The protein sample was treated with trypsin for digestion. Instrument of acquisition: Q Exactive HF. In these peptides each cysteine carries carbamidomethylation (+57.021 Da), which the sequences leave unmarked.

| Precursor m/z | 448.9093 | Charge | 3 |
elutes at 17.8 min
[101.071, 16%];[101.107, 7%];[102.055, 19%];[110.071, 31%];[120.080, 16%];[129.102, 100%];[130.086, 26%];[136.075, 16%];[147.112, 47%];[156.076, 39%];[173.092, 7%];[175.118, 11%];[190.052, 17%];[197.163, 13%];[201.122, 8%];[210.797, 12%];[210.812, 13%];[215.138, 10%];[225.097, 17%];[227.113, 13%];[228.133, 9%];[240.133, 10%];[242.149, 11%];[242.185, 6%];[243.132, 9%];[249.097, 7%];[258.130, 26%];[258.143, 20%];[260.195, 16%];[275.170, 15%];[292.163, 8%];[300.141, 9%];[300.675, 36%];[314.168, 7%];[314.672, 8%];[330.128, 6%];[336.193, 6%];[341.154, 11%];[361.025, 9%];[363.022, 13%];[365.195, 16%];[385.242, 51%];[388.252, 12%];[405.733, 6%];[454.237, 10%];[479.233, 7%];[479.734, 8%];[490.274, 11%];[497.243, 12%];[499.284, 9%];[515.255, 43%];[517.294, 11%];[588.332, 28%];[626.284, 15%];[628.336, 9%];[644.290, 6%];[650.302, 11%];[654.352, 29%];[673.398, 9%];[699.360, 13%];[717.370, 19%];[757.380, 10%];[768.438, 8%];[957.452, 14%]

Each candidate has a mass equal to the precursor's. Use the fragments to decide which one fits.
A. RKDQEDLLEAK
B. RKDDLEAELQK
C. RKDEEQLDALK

B fits best. Compare the matched b and y ions: 1 for A, 13 for B and 2 for C.

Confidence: very high
Marked peaks: [(101.071, "imm. Q"), (101.107, "imm. K"), (102.055, "imm. E"), (129.102, "y1-H2O+"), (130.086, "y1-NH3+"), (147.112, "y1+"), (258.130, "b4++"), (258.143, "y2-NH3+"), (275.170, "y2+"), (314.168, "LEA internal"), (314.672, "b5++"), (330.128, "EAE internal"), (388.252, "y3+"), (479.233, "b8++"), (479.734, "b8++ isotope"), (497.243, "b4-H2O+"), (499.284, "y4-H2O+"), (515.255, "b4+"), (517.294, "y4+"), (588.332, "y5+"), (628.336, "b5+"), (699.360, "y6-H2O+"), (717.370, "y6+"), (757.380, "b6+"), (957.452, "b8+")]